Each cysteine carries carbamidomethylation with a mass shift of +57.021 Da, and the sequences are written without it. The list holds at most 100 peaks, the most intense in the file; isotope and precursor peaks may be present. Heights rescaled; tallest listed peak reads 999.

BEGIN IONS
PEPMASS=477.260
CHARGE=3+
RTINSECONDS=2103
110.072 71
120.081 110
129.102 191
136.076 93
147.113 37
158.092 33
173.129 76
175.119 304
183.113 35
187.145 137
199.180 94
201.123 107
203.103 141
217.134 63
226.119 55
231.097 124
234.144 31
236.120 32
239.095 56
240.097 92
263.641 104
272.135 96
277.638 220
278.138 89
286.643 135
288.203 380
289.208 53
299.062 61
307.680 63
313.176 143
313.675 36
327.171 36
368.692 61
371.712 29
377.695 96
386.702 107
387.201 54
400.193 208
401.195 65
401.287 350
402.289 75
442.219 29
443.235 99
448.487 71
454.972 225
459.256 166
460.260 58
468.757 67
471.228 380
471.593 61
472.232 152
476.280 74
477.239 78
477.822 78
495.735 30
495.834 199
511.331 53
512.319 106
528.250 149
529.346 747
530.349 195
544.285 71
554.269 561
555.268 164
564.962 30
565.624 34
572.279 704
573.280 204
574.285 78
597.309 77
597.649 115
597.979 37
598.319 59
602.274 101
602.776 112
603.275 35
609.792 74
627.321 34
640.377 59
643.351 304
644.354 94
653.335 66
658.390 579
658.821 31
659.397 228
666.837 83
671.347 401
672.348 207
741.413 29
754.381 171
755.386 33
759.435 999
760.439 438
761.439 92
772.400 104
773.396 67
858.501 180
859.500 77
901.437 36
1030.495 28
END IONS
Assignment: RDQATVTEQLLR
Estimated probability: 99%
Other possibilities: n/a
Elemental formula: C59H104N20O21 | Intensity explained: 75% | Source protein: Dehydrodolichyl diphosphate synthase complex subunit DHDDS (DHDDS, Q86SQ9) | Protein's organism: Homo sapiens | Order taken from the database: R1-D2
Ion assignments: 175.119 (y1) | 288.203 (y2) | 401.287 (y3) | 529.346 (y4) | 658.390 (y5) | 759.435 (y6) | 858.501 (y7) | 272.135 (b2) | 400.193 (b3) | 471.228 (b4) | 236.120 (b4++) | 572.279 (b5) | 286.643 (b5++) | 671.347 (b6) | 772.400 (b7) | 386.702 (b7++) | 901.437 (b8) | 158.092 (y1-NH3) | 511.331 (y4-H2O) | 512.319 (y4-NH3) | 640.377 (y5-H2O) | 371.712 (y6-NH3++) | 554.269 (b5-H2O) | 277.638 (b5-H2O++) | 653.335 (b6-H2O) | 327.171 (b6-H2O++) | 754.381 (b7-H2O) | 377.695 (b7-H2O++) | 442.219 (b8-H2O++) | 443.235 (a4) | 544.285 (a5) | 643.351 (a6) | 471.593 (p-NH3+++) | 173.129 (internal-TV-CO) | 183.113 (internal-TV-H2O) | 201.123 (internal-TV) | 203.103 (internal-TE-CO) | 231.097 (internal-TE) | 278.138 (b5-H2O++ iso1) | 289.208 (y2 iso1) | 387.201 (b7++ iso1) | 401.195 (b3 iso1) | 402.289 (y3 iso1) | 472.232 (b4 iso1) | 530.349 (y4 iso1) | 555.268 (b5-H2O iso1) | 573.280 (b5 iso1) | 574.285 (b5 iso2) | 644.354 (a6 iso1) | 659.397 (y5 iso1) | 672.348 (b6 iso1) | 755.386 (b7-H2O iso1) | 760.439 (y6 iso1) | 761.439 (y6 iso2) | 773.396 (b7 iso1) | 859.500 (y7 iso1)

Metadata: Organism of origin: Homo sapiens. These are HCD spectra.